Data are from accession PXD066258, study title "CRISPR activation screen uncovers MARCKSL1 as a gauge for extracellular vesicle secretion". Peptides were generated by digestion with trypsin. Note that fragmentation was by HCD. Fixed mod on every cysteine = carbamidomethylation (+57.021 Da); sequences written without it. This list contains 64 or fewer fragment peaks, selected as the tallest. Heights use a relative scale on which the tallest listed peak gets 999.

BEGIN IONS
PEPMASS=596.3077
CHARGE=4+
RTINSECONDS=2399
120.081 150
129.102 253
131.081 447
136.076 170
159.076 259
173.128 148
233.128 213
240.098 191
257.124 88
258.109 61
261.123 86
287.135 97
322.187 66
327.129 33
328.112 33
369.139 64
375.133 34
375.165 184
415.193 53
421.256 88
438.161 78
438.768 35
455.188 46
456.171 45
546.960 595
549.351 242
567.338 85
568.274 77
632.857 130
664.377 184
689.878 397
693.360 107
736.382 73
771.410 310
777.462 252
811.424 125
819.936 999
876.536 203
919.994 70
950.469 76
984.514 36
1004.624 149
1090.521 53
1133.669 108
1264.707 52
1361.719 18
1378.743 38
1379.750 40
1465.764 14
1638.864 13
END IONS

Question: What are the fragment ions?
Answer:
y2: 322.187
y3: 421.256
y4: 549.351
y5: 664.377
y6: 777.462
y7: 876.536
y7²⁺: 438.768
y8: 1004.624
y9: 1133.669
y9²⁺: 567.338
y10: 1264.707
y10²⁺: 632.857
y11: 1378.743
y11²⁺: 689.878
y12²⁺: 771.410
y13: 1638.864
y13²⁺: 819.936
y13³⁺: 546.960
y15²⁺: 919.994
y16²⁺: 984.514
b2: 159.076
b3: 287.135
b4: 415.193
y11-NH3: 1361.719
y13-NH3²⁺: 811.424
a2: 131.081
PY-CO internal: 233.128
QE-H2O internal: 240.098
QQ internal: 257.124
QE internal: 258.109
PY internal: 261.123
NME internal: 375.133
PYN internal: 375.165
imm. F: 120.081
imm. Y: 136.076
y11 13C: 1379.750

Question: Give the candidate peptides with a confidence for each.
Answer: SAQQESLPYNMEKVLDKVFR (almost certain)

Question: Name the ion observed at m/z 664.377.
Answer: m/z 664.377 corresponds to y5, i.e. the last 5 residues (DKVFR), charge 1+.